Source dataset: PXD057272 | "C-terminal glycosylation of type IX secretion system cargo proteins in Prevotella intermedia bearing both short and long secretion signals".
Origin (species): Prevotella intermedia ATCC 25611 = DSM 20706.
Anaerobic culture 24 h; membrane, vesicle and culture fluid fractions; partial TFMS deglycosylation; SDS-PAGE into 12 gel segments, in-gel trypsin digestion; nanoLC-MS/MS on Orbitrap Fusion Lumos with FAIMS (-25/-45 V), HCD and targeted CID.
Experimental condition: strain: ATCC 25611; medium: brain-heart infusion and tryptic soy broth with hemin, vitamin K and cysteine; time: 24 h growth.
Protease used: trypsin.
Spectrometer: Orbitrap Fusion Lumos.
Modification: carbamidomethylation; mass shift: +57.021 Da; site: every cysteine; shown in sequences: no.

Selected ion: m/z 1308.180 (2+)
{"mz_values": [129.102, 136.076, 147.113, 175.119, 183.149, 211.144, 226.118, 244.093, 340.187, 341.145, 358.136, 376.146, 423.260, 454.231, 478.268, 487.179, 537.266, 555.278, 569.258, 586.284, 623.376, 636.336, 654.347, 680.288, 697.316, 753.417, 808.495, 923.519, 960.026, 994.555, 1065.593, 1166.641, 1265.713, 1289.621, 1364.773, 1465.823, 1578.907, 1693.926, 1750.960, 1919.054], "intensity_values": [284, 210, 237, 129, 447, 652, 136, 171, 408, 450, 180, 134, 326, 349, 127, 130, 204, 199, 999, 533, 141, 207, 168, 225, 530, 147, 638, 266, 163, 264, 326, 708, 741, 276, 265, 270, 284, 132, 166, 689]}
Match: (+26.02)-LAENDQPAGDLTVVTAADGKTVYLK
Est. probability: 0.90
Explained intensity: 85%; Cleavages seen: 19 of 24; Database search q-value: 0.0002; Order taken from the database: L1-A2, P7-A8, G19-K20, T21-V22, Y23-L24
Matched peaks: 147.113 (y1); 423.260 (y3); 623.376 (y5); 808.495 (y7); 923.519 (y8); 994.555 (y9); 1065.593 (y10); 1166.641 (y11); 1265.713 (y12); 1364.773 (y13); 1465.823 (y14); 1578.907 (y15); 1693.926 (y16); 1750.960 (y17); 1919.054 (y19); 960.026 (y19++); 211.144 (b2); 340.187 (b3); 454.231 (b4); 569.258 (b5); 697.316 (b6); 129.102 (y1-H2O); 680.288 (b6-NH3); 183.149 (a2); 226.118 (int(QP)); 244.093 (int(EN)); 341.145 (int(DQP)); 358.136 (int(NDQ)); 487.179 (int(ENDQ)); 555.278 (int(PAGDLT)); 136.076 (Imm-Y)